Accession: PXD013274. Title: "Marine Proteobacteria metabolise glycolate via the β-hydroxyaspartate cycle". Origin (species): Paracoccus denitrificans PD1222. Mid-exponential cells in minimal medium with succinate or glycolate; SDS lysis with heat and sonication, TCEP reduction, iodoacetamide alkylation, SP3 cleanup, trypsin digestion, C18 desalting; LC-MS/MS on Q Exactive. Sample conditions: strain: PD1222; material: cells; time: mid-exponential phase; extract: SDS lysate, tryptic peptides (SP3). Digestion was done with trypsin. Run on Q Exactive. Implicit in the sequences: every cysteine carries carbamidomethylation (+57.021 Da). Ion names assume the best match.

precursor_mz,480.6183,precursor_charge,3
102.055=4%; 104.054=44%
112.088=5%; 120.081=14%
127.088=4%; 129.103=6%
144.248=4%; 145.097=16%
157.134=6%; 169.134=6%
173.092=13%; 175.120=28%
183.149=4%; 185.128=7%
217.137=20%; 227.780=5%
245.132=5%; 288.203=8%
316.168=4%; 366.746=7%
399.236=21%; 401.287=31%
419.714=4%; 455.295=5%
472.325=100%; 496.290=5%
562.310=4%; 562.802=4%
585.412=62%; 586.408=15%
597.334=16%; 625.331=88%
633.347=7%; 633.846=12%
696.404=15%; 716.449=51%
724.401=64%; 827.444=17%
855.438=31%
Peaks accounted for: y1 +R at 175.120, y2 +L at 288.203, y3 +L at 401.287, y4 +A at 472.325, y5 +I at 585.412, y6 +M at 716.449, b3 +RIE at 399.236, b4 +P at 496.290, b5 +E at 625.331, b6 +V at 724.401, b7 +M at 855.438, y4-NH3 at 455.295, b2-NH3 2+ at 127.088, b7-NH3 2+ at 419.714, a5 at 597.334, a6 at 696.404, a7 at 827.444, int. IA-CO at 157.134, int. IA at 185.128, int. MI-CO at 217.137, int. MI at 245.132, int. MIA at 316.168, E immonium at 102.055, M immonium at 104.054, R-NH3 immonium at 112.088
Best hit: RIEPEVMIALLR (prob. 0.99)
Modifications: none; Formula: C64H114N18O17S; Mass error: +0.0 ppm; Protein: DNA polymerase III subunit gamma/tau (dnaX, A1B872); Protein positions: 187-198; Protein's organism: Paracoccus denitrificans; Measured neutral mass: 1438.833 Da